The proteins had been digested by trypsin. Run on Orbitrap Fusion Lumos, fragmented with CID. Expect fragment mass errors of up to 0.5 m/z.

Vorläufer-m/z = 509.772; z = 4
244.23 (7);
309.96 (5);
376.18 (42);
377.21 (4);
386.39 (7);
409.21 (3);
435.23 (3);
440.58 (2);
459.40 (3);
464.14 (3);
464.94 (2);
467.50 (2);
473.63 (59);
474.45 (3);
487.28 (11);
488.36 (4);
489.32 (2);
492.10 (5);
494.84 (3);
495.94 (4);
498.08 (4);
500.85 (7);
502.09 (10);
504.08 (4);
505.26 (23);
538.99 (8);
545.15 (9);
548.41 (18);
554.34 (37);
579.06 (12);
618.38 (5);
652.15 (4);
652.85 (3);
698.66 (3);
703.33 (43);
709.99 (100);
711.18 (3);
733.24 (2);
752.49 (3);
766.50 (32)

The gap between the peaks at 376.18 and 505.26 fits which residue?
Gap of 129.08 observed, consistent with residue mass 129.04 for glutamate (E).

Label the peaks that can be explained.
{"376.18": "y1+", "505.26": "y2+", "618.38": "y3+", "579.06": "b8++", "709.99": "b10++", "473.63": "b10+++", "766.50": "b11++", "487.28": "y2-H2O+", "548.41": "b12-H2O+++", "377.21": "y1+ iso1", "488.36": "y2-H2O+ iso1"}

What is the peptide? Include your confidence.
  (+229.16)-GHFYGHLDFDLEK(+229.16): confident, 99%

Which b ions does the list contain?
b8, b10 and b11.

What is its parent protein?
Glycogen [starch] synthase, liver (Gys2, Q8VCB3), residues 310 to 322.